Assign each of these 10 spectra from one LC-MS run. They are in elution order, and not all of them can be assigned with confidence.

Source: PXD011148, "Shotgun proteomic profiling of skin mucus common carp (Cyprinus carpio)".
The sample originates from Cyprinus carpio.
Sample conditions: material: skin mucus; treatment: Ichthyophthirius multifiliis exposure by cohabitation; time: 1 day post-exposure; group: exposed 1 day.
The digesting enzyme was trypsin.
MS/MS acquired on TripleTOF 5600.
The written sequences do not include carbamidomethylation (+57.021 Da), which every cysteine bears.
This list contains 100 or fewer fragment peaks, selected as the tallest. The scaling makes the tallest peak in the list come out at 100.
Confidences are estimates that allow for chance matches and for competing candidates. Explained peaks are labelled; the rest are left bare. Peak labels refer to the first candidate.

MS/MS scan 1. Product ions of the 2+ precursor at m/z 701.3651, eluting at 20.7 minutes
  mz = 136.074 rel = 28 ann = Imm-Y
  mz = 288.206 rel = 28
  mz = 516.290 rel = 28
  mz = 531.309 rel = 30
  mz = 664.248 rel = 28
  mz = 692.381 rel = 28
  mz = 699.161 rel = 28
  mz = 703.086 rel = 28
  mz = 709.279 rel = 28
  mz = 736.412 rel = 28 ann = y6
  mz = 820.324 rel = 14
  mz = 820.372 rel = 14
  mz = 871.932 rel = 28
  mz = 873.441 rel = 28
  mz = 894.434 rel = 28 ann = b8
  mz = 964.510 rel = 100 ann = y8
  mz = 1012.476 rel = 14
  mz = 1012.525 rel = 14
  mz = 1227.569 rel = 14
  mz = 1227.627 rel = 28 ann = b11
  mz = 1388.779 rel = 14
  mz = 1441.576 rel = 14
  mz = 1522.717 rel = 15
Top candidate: GSHRIDVEVAYR (0.90)
Formula: C60H96N20O19

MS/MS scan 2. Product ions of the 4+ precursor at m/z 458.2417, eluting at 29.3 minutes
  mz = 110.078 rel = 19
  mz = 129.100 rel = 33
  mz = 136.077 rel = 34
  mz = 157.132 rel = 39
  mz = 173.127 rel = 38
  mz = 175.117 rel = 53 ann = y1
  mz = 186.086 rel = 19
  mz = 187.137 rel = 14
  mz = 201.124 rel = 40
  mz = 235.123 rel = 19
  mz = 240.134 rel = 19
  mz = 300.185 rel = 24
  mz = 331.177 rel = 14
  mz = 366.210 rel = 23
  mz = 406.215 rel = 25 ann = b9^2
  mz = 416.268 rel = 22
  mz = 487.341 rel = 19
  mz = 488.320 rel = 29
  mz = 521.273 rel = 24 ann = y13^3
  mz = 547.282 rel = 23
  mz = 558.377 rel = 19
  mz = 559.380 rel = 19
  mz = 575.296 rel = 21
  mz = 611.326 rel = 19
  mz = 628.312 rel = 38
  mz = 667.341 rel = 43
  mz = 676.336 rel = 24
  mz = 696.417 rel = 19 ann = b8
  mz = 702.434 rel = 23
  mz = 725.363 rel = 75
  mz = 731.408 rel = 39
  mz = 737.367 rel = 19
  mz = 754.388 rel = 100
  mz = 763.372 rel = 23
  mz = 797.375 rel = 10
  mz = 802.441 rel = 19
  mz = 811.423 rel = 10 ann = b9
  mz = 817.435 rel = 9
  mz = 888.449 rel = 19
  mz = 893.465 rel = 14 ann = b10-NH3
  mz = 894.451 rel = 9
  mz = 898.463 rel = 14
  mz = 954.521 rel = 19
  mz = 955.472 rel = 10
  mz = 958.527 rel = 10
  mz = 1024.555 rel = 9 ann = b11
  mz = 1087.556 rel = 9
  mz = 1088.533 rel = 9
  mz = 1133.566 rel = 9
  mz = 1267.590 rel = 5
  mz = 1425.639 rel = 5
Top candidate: PGGGVTVKDVNQQEFVR (0.90)
Formula: C79H128N24O26

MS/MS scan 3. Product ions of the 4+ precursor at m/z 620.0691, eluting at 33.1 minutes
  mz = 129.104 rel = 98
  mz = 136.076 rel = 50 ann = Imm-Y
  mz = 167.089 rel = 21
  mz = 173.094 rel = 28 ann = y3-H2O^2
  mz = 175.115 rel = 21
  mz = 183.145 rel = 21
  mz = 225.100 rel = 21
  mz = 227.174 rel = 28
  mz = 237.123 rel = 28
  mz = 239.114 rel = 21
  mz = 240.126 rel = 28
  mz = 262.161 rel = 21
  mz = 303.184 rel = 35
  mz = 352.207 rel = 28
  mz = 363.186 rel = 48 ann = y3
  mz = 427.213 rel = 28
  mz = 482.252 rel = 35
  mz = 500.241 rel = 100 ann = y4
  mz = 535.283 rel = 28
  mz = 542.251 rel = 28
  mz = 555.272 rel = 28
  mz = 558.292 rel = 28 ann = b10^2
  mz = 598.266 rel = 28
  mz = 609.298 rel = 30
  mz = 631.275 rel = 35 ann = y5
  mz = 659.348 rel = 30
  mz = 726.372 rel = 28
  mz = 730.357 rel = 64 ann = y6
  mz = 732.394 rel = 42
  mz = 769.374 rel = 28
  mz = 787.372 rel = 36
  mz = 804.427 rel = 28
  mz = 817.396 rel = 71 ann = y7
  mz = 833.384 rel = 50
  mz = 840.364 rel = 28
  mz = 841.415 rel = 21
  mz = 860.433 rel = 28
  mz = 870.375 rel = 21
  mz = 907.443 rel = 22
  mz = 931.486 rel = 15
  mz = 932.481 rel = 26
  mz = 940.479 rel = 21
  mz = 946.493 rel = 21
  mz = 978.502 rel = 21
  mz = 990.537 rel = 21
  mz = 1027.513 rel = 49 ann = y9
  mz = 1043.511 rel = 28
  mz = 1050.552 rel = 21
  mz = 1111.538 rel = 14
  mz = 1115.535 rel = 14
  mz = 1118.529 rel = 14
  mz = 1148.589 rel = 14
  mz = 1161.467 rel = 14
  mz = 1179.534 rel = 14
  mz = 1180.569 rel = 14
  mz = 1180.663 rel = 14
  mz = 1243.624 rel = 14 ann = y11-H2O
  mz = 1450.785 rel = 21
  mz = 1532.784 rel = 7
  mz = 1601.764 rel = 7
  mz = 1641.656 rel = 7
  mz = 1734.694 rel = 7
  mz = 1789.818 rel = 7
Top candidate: AIKNM(ox)DNIKATYAPLSVMHSEK (0.75) or AIKNMDNIKATYAPLSVM(ox)HSEK (0.15)

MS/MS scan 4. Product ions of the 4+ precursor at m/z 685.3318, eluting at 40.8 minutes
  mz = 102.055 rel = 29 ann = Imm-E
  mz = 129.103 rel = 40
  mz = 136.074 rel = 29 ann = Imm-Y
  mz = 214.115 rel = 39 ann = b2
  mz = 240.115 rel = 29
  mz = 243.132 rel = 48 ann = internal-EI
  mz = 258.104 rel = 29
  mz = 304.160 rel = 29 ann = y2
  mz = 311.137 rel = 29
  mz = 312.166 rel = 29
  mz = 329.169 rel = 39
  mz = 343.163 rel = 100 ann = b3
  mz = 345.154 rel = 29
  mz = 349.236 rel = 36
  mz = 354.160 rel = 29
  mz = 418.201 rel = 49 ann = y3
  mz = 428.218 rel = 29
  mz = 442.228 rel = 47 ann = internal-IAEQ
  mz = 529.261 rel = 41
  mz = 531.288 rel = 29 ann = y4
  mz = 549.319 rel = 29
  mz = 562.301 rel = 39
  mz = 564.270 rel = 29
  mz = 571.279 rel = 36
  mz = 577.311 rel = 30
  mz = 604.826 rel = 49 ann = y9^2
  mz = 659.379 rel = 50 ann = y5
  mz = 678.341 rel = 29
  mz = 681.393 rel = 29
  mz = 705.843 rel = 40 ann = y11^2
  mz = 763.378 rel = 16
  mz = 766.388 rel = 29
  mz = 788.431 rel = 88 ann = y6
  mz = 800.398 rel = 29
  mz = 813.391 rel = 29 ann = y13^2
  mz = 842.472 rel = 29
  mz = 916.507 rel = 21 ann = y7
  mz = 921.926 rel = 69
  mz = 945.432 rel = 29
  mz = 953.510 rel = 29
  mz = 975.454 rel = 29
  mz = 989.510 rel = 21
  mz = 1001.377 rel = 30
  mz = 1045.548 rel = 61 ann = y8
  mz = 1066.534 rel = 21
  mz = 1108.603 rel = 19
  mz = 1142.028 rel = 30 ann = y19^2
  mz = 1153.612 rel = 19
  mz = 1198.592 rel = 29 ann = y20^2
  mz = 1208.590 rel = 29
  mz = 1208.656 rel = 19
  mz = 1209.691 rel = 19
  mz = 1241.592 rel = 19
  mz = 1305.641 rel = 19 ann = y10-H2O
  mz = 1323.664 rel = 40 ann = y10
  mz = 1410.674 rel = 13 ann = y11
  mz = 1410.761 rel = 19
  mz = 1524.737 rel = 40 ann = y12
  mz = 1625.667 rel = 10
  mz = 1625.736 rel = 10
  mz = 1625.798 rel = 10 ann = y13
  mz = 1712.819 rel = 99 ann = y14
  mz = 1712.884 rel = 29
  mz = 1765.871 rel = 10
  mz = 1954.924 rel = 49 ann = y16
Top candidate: VNEIAEQLESTNSDYEKEKLNER (0.99)
Formula: C114H184N32O46

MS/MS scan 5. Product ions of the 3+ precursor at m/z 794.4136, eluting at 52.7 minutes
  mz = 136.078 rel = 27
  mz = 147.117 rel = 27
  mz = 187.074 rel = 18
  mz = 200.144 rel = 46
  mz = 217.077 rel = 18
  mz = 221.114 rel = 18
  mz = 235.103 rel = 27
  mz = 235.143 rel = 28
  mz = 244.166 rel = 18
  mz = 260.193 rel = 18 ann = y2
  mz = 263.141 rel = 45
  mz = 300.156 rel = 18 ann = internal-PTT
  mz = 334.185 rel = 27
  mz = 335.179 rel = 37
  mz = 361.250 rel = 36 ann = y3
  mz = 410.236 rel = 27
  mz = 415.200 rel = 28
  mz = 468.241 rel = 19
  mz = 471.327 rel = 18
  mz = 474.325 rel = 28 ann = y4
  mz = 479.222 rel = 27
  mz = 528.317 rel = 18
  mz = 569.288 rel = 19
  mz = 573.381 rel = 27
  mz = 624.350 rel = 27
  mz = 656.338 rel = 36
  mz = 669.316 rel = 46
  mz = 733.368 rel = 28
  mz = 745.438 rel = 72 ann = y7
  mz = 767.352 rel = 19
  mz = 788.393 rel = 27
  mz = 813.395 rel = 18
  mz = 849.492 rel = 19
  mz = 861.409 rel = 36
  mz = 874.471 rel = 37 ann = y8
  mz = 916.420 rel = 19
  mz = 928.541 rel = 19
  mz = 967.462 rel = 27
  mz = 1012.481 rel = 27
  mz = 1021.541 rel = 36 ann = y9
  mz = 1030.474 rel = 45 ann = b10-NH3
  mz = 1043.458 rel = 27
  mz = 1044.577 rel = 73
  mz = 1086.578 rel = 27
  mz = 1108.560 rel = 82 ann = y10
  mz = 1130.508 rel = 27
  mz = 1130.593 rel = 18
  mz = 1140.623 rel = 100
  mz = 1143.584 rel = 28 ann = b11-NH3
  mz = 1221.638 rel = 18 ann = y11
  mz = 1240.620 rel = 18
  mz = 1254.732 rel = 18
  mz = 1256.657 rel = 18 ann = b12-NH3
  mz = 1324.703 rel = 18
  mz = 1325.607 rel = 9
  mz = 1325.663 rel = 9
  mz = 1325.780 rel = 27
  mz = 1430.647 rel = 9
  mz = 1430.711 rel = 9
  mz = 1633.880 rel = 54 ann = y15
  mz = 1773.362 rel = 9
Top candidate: QVGSM(ox)TKPTTIISM(ox)EGDVITLK (0.90)
Formula: C101H177N25O36S2

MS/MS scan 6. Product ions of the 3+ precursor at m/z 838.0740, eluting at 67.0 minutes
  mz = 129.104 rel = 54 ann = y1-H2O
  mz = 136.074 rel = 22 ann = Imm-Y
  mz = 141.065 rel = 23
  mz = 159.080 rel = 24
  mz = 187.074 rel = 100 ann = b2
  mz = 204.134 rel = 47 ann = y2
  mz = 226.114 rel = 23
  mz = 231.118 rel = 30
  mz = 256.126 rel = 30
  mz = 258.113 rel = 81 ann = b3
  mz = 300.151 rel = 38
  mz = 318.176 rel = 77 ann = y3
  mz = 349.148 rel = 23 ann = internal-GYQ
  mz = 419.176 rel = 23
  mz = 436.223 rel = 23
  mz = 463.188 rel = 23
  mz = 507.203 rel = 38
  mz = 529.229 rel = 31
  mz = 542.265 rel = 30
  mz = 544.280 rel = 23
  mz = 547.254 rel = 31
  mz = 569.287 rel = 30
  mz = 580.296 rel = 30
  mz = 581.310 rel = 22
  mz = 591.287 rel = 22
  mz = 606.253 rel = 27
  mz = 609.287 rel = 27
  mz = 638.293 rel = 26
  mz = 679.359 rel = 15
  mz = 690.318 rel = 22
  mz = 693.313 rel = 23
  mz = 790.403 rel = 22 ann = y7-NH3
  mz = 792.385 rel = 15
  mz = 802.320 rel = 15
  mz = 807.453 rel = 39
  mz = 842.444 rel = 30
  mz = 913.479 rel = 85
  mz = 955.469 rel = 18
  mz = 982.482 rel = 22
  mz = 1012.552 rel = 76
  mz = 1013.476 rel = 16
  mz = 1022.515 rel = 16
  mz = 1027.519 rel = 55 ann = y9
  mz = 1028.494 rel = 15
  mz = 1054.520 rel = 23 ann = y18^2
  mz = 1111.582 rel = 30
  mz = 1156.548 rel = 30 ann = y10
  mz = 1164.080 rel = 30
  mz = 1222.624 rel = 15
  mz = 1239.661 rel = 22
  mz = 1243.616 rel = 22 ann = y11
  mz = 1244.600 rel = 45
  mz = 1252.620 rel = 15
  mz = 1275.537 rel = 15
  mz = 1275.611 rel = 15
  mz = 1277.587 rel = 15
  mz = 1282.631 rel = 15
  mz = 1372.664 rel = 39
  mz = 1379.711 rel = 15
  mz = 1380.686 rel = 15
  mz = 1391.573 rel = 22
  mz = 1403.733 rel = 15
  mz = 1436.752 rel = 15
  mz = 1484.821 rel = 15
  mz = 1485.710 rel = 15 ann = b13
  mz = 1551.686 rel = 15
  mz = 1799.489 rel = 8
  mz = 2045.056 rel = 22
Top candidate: GEAFEM(ox)FTVIKSEGYQVYVNGK (0.90)
Formula: C114H170N26O36S

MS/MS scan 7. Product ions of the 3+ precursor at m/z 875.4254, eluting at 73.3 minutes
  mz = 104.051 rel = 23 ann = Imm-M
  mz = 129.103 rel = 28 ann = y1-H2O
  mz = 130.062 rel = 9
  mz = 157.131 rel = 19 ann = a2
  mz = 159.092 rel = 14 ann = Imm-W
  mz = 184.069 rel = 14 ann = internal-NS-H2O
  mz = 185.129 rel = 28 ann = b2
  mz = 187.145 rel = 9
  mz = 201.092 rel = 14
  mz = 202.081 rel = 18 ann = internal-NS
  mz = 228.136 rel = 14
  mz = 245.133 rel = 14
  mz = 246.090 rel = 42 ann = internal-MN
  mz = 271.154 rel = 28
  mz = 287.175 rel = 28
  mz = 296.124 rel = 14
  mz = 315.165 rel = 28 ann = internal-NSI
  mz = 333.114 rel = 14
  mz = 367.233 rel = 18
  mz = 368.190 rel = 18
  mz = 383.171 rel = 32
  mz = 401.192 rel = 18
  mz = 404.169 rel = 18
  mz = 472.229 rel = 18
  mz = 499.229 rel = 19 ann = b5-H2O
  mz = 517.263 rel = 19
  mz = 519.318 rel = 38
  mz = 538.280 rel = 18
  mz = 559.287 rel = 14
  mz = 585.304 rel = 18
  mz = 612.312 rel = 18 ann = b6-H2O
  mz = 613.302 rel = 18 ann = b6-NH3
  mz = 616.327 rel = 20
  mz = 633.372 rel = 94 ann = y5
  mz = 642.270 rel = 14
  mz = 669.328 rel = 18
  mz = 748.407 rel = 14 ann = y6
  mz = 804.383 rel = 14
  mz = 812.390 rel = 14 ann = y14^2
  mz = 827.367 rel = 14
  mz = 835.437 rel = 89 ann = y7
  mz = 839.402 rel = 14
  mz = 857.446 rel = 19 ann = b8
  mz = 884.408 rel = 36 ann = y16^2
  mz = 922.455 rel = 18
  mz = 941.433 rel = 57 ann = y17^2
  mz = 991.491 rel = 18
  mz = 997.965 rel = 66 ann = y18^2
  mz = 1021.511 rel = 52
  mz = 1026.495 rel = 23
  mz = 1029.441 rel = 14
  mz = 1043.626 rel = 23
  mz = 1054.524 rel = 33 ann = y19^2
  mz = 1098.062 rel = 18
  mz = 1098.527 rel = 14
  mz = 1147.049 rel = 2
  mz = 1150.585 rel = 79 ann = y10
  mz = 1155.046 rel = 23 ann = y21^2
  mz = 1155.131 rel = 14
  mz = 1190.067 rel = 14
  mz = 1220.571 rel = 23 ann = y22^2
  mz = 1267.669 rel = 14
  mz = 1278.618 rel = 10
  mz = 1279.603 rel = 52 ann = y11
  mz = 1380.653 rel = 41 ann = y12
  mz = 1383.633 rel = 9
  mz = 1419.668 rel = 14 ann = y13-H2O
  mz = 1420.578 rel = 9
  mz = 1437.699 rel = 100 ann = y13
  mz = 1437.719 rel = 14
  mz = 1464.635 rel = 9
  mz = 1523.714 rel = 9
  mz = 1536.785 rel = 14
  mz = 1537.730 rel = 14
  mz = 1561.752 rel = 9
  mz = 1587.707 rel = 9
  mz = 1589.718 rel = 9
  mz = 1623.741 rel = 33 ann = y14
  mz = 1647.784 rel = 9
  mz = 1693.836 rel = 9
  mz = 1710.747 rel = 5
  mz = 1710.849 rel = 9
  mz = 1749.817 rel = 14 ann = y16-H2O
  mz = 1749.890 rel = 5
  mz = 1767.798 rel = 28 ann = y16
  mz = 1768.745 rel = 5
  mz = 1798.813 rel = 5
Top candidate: LAMNSIINGSWGTEESVSDNPFKK (0.99)
Formula: C114H178N30O39S

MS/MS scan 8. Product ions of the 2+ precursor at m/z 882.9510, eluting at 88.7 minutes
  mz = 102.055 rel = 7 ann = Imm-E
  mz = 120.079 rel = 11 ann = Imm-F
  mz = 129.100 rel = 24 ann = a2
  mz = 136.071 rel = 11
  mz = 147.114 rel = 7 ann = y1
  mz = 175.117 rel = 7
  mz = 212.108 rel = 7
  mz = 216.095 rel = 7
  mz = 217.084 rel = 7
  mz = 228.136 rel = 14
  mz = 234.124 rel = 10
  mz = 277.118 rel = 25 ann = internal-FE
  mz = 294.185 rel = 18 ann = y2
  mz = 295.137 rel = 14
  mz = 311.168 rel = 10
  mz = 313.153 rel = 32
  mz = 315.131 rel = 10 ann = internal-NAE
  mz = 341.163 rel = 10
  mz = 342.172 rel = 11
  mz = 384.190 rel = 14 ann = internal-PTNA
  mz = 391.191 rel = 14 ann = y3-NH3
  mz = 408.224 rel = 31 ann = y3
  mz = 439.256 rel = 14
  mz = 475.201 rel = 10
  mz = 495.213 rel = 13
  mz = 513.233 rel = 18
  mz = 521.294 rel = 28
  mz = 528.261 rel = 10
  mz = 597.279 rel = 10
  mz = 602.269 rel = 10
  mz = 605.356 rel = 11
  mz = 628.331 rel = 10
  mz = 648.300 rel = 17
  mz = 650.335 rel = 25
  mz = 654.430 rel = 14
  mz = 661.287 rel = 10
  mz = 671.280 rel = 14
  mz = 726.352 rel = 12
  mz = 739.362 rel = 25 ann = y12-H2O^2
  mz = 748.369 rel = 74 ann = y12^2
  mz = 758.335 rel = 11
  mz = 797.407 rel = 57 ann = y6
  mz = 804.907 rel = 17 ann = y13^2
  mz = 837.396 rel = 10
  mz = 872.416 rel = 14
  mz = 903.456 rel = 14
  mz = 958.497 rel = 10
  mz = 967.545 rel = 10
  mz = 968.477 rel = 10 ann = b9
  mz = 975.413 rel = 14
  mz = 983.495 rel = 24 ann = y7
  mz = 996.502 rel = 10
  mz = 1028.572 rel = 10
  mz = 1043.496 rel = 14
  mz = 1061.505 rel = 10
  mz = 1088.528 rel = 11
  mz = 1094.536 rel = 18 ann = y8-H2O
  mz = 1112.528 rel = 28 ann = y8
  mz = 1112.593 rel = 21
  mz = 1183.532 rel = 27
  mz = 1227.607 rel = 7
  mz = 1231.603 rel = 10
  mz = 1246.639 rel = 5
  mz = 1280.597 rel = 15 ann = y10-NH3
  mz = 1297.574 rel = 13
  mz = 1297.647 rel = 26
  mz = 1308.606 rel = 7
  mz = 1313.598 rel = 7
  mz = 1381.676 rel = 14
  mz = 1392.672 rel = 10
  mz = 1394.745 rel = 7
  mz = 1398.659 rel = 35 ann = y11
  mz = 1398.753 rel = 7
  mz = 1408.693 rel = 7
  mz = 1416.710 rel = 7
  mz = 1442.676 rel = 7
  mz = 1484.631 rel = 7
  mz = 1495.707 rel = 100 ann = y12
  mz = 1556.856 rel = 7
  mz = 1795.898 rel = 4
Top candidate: GVIPTNAEWFEINFK (0.99)
Formula: C84H121N19O23

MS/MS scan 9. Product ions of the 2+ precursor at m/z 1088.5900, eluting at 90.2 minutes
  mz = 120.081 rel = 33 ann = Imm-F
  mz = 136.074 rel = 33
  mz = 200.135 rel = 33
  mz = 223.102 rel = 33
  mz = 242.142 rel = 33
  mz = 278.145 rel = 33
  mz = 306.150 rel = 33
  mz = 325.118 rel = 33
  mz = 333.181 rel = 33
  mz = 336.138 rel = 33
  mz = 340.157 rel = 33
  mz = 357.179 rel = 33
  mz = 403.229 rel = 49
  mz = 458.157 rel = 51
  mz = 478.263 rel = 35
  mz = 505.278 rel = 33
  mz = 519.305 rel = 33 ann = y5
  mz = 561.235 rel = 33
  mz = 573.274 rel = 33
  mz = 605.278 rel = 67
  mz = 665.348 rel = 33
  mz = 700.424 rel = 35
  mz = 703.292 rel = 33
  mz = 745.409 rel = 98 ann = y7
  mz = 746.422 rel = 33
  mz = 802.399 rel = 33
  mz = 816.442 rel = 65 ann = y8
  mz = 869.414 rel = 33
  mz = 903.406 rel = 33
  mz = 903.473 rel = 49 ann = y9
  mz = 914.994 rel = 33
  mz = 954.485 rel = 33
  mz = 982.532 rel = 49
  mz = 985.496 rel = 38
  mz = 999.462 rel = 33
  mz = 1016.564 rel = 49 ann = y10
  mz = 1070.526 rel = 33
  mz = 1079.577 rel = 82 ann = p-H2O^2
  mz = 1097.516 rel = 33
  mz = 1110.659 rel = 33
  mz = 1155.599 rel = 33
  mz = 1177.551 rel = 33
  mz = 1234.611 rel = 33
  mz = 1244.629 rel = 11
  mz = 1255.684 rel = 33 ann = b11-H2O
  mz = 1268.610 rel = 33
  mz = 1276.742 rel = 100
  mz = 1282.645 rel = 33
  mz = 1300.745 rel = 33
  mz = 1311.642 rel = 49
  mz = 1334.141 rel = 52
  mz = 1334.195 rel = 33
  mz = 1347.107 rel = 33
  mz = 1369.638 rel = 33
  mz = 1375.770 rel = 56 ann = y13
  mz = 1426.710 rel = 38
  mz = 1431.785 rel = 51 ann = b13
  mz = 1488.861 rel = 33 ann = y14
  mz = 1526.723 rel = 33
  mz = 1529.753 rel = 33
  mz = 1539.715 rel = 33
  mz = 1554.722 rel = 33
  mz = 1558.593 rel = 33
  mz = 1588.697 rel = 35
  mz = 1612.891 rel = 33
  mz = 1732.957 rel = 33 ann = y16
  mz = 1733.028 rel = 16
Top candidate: ESVKEDLVFILSAPETASLK (0.90)
Formula: C98H162N22O33

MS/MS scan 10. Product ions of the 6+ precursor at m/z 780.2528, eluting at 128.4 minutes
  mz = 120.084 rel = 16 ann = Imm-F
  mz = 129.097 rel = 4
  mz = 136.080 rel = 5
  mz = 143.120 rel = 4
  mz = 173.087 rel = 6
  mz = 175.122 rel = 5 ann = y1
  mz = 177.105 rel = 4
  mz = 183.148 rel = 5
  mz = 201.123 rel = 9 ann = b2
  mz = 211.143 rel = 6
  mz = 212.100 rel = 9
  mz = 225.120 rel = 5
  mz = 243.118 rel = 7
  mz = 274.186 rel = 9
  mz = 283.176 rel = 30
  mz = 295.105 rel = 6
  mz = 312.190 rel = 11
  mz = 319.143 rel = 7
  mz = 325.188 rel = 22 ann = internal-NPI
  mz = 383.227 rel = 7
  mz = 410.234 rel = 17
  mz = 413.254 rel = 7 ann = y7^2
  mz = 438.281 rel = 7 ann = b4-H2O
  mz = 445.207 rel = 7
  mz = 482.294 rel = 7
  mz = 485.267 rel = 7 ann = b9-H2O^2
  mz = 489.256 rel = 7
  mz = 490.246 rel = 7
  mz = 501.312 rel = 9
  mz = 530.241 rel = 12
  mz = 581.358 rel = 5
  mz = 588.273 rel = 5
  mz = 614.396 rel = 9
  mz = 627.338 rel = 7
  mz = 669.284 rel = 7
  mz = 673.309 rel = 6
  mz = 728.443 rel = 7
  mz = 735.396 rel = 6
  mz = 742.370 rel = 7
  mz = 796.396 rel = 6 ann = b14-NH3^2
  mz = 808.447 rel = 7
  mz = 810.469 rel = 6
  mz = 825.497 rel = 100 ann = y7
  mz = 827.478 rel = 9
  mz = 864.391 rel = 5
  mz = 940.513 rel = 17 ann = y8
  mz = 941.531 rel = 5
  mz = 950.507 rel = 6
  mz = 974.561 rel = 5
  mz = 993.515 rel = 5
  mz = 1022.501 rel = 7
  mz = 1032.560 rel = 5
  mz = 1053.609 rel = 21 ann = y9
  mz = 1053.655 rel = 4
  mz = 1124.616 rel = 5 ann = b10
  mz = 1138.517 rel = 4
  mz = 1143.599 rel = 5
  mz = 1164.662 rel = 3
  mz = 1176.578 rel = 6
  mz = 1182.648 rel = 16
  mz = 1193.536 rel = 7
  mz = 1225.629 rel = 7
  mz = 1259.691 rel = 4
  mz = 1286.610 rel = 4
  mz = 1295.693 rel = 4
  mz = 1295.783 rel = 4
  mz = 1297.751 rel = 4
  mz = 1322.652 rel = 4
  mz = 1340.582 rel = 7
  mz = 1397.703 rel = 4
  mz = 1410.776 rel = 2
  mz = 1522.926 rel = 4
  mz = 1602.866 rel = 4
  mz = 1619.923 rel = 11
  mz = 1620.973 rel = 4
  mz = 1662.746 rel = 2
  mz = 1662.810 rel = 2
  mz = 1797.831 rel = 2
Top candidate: ISVRVGNNFHNLQEIRQLEM(ox)VEPSGWIHIPLLDLVNNPIR (0.60)